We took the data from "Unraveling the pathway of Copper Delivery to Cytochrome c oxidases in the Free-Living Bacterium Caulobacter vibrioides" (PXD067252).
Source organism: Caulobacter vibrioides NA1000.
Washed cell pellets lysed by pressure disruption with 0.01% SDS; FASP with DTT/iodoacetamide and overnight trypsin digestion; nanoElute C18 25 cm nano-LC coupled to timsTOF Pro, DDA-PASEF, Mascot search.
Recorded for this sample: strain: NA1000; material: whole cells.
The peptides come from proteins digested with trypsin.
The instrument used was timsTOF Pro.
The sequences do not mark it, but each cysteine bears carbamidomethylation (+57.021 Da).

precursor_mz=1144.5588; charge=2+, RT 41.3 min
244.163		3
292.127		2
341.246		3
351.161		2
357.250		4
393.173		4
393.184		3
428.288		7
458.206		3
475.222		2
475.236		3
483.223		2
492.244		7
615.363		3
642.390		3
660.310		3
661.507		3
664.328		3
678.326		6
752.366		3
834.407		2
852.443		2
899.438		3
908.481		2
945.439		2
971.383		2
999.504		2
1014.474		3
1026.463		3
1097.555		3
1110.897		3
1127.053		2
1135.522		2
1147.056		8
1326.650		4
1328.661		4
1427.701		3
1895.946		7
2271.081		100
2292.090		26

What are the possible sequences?
QYTVWGQVTEGMEHVDALPK, probability 0.99

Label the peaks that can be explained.
- y2, 244.163
- y3, 357.250
- y4, 428.288
- y6, 642.390
- y8, 908.481
- y12, 1326.650
- y17, 1895.946
- b2, 292.127
- b3, 393.173
- b4, 492.244
- b5, 678.326
- b4-NH3, 475.222
- b5-H2O, 660.310
- b8-NH3, 945.439
- b18-NH3²⁺, 1014.474